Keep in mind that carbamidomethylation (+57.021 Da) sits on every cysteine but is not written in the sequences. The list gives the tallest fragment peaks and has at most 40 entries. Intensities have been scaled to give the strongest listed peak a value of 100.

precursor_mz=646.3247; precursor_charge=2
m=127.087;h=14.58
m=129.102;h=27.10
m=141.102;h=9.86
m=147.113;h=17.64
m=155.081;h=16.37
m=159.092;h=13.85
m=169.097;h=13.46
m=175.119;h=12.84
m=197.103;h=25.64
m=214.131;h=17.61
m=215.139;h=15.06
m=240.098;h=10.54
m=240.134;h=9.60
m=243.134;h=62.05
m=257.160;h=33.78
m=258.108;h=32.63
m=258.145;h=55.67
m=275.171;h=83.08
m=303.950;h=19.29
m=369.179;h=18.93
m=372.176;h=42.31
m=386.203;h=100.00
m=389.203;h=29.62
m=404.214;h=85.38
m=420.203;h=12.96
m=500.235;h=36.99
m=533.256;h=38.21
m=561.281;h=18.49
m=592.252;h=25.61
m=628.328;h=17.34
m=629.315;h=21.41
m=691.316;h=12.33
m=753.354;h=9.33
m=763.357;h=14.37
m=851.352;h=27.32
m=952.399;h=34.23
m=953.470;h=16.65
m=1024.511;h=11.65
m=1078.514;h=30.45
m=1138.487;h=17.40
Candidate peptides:
1. GRPAFPFSCPR, 90%
Share of listed intensity explained: 9% | Measured neutral mass: 1290.635 Da | Stretches of unproven order: G1-R2, P3-F5, P6-P10
Explained peaks: 175.119 = y1, 763.357 = y6, 1078.514 = y9, 214.131 = b2, 197.103 = b2-NH3

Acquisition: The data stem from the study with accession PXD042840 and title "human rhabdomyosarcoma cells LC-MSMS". Sample origin: Homo sapiens. Experimental condition: run type: blank. The enzyme used for digestion was trypsin. Mass spectrometer: Q Exactive HF. Fragmentation method: HCD.